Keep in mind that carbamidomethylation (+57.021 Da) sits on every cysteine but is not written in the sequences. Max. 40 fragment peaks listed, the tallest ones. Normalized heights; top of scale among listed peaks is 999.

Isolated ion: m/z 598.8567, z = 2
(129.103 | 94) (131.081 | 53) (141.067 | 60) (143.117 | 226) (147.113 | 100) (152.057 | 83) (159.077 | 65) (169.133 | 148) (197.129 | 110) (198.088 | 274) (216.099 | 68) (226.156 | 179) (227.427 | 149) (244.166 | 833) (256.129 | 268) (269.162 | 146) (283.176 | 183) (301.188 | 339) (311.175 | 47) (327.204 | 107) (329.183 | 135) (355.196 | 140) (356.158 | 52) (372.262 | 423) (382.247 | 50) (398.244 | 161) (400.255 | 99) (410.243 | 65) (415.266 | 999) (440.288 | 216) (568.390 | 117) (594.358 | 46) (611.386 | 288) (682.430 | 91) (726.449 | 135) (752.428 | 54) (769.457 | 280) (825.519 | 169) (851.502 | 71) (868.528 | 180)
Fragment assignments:
147.11  y1 +K
415.27  y3 +PK(+43.01)
611.39  y5 +PV
682.43  y6 +A
769.46  y7 +S
868.53  y8 +V
159.08  b2 +GT
216.10  b3 +G
329.18  b4 +I
129.10  y1-H2O
301.19  y2-NH3
398.24  y3-NH3
594.36  y5-NH3
752.43  y7-NH3
851.50  y8-NH3
141.07  b2-H2O
198.09  b3-H2O
311.18  b4-H2O
410.24  b5-H2O
131.08  a2
169.13  internal PV-CO
197.13  internal PV
256.13  internal SAP
269.16  internal PK(+43.01)
355.20  internal VSAP
Sequence: GTGIVSAPVPK(+43.01)K, fairly high
Theoretical neutral mass: 1195.6925 Da
Matched intensity: 59%
Organism: Homo sapiens
Precursor neutral mass: 1195.699 Da
Order not shown by the fragments: G1-T2, P8-V9, P10-K11

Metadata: Sample species: Homo sapiens. The study identifies proteins associated with polyG intranuclear inclusions, relevant to neuronal intranuclear inclusion disease. HEK293T cells expressing nuclear-localized polyG–EGFP were lysed and the inclusions were purified by differential centrifugation and high-salt and sarcosyl washes, then analysed by proteomics. Recorded for this sample: strain: HEK293T; material: cells; genotype: nuclear polyG-EGFP overexpression; treatment: transfection with polyG-EGFP plasmid; time: 48 hours post transfection; extract: purified sarcosyl-insoluble inclusion fraction. Enzyme used for proteolysis: trypsin. Acquisition: HCD on timsTOF Pro.